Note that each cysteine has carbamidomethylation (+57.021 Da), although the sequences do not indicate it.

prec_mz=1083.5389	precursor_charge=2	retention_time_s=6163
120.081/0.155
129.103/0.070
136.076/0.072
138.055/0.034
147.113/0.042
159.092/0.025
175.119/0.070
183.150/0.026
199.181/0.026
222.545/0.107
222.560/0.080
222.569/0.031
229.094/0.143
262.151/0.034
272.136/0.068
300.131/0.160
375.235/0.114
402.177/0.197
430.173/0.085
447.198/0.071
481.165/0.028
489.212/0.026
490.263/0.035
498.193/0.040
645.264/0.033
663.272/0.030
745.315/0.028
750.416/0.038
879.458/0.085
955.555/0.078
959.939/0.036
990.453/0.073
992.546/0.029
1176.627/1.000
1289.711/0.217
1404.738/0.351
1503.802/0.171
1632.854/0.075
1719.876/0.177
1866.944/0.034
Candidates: {"GGNAFSEVDLPSLEFLDLSR": "very strong"}
Chemical formula: C96H148N24O33 | Share of listed intensity explained: 78% | Bonds covered: 15 of 19 | Protein match: Toll-like receptor 4 (TLR4, O00206) | Location: 363-382 | Precursor neutral mass: 2165.063 Da | Order not shown by the fragments: G1-N3, P11-S12, F15-L16
Peaks accounted for: 175.119 y1, 262.151 y2, 375.235 y3, 490.263 y4, 750.416 y6, 879.458 y7, 992.546 y8, 1176.627 y10, 1289.711 y11, 1404.738 y12, 1503.802 y13, 1632.854 y14, 1719.876 y15, 1866.944 y16, 229.094 b3, 300.131 b4, 447.198 b5, 663.272 b7, 990.453 b10, 430.173 b5-17, 645.264 b7-18, 745.315 b8-17, 272.136 a4, 120.081 F immonium

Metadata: Sample: Homo sapiens. Conditions of this sample: material: kidney tissue; method: LC-MS/MS, Q Exactive HF. The protein sample was treated with trypsin for digestion. For these spectra the fragmentation method was HCD.